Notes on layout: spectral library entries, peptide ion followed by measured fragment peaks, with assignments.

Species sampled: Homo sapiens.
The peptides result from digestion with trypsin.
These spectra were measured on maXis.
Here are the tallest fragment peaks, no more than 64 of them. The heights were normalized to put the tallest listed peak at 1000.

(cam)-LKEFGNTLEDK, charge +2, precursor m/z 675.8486
147.114 ... 18 = y1 | 234.144 ... 22 | 244.168 ... 22
254.188 ... 23 | 299.210 ... 54 = b2 | 329.219 ... 49
357.213 ... 19 | 400.262 ... 28 = a3 | 410.227 ... 22
428.251 ... 52 = b3 | 440.248 ... 42 | 445.756 ... 19
448.278 ... 28 | 458.270 ... 23 | 468.721 ... 20
480.259 ... 33 | 501.302 ... 31 | 504.262 ... 52 = y4
529.298 ... 34 | 532.213 ... 21 | 549.322 ... 49
555.246 ... 21 | 575.326 ... 23 = b4 | 590.796 ... 46 = y10++
590.982 ... 23 | 595.798 ... 39 | 627.349 ... 26
644.407 ... 20 | 644.838 ... 23 | 653.343 ... 66
662.306 ... 19 | 666.855 ... 18 | 678.361 ... 22
686.289 ... 26 | 719.360 ... 34 = y6 | 759.360 ... 37 = y7-NH3
764.390 ... 18 | 771.430 ... 31 | 776.379 ... 135 = y7
813.412 ... 30 | 824.453 ... 47 | 848.449 ... 34
895.487 ... 83 | 923.449 ... 236 = y8 | 932.528 ... 22
959.500 ... 20 | 1006.533 ... 33 | 1024.530 ... 183
1026.538 ... 22 | 1034.472 ... 29 = y9-H2O | 1052.489 ... 456 = y9
1090.571 ... 23 | 1109.490 ... 25 | 1123.602 ... 332
1161.582 ... 38 | 1176.630 ... 37 | 1180.586 ... 97 = y10
1181.607 ... 160 | 1191.614 ... 34 | 1251.686 ... 182
1306.665 ... 102 | 1333.650 ... 129 | 1351.733 ... 1000
1811.916 ... 47
ID confidence: 85%

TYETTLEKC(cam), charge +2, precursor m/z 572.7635
237.128 ... 226 = a2 | 265.117 ... 66 = b2 | 293.124 ... 52
307.143 ... 78 = y2 | 319.171 ... 85 | 325.609 ... 57
332.147 ... 92 = int(ETT) | 341.219 ... 86 | 388.167 ... 110
394.159 ... 85 = b3 | 417.222 ... 51 | 429.716 ... 60
436.189 ... 206 = y3 | 458.253 ... 97 | 477.198 ... 54 = b4-H2O
479.197 ... 260 | 487.144 ... 136 | 487.243 ... 84
495.750 ... 121 | 509.227 ... 58 | 519.710 ... 108
549.271 ... 141 = y4 | 550.717 ... 628 | 552.237 ... 66
556.261 ... 145 | 563.771 ... 86 | 564.243 ... 336 = prec-NH3++
590.304 ... 68 | 596.281 ... 101 | 602.329 ... 70
614.311 ... 68 | 616.328 ... 199 | 650.322 ... 330 = y5
658.327 ... 101 | 691.344 ... 90 | 705.407 ... 47
709.338 ... 81 = b6 | 714.264 ... 59 | 733.373 ... 88
744.843 ... 55 | 748.359 ... 54 | 751.365 ... 624 = y6
758.376 ... 70 | 765.395 ... 90 | 771.408 ... 54
774.355 ... 50 | 795.276 ... 107 | 799.456 ... 53
825.409 ... 85 | 862.407 ... 186 = y7-H2O | 878.383 ... 52
880.408 ... 1000 = y7 | 889.467 ... 170 | 932.448 ... 83
935.404 ... 480 | 936.055 ... 49 | 1035.464 ... 142
1066.382 ... 147 | 1081.454 ... 349 | 1083.447 ... 362
1093.538 ... 76 | 1108.539 ... 167 | 1146.538 ... 268
1345.644 ... 117
ID confidence: 99%